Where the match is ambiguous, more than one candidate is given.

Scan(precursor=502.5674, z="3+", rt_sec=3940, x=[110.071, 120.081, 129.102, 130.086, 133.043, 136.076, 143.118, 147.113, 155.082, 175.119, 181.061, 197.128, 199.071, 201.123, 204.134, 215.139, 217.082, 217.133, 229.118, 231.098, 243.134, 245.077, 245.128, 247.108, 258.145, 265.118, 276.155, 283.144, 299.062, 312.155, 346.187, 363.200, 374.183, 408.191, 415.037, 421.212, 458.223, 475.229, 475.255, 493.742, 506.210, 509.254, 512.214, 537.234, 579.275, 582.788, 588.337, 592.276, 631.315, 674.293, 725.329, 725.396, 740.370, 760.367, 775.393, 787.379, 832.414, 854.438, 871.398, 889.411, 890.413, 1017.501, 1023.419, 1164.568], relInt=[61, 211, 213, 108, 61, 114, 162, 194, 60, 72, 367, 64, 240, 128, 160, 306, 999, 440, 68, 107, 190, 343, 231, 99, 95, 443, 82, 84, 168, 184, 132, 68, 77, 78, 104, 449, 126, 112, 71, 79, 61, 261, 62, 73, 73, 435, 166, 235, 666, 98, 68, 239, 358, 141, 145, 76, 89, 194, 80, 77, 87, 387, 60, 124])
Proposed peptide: DEPFYEHLQAEK
ID confidence: 0.99
Modified residues: none
Monoisotopic mass: 1504.6834 Da
Mass error: -2.0 ppm
Share of listed intensity explained: 57%
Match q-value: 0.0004
From protein: Thrombospondin-2 (THBS2, P35442)
Protein positions: 176-187
Peak assignments:
110.071  Imm-H
120.081  Imm-F
129.102  y1-H2O
130.086  y1-NH3
136.076  Imm-Y
147.113  y1
217.082  a2
217.133  int PF-CO
245.077  b2
245.128  int PF
258.145  y2-H2O
276.155  y2
363.200  y6²⁺
408.191  int PFY
421.212  y10³⁺
458.223  y4-NH3
475.255  y4
509.254  y8²⁺
537.234  int EPFY
582.788  y9²⁺
588.337  y5
631.315  y10²⁺
674.293  int PFYEH
725.396  y6
787.379  int PFYEHL
854.438  y7
1017.501  y8
1164.568  y9

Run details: The sample derives from Homo sapiens. The sample: material: intervertebral disc; extract: 4M guanidine hydrochloride extract, tryptic peptides; fraction: high pH reversed-phase fraction 2. The digesting enzyme was trypsin. The mass spectrometer used was Orbitrap Fusion Lumos, with HCD as the fragmentation method.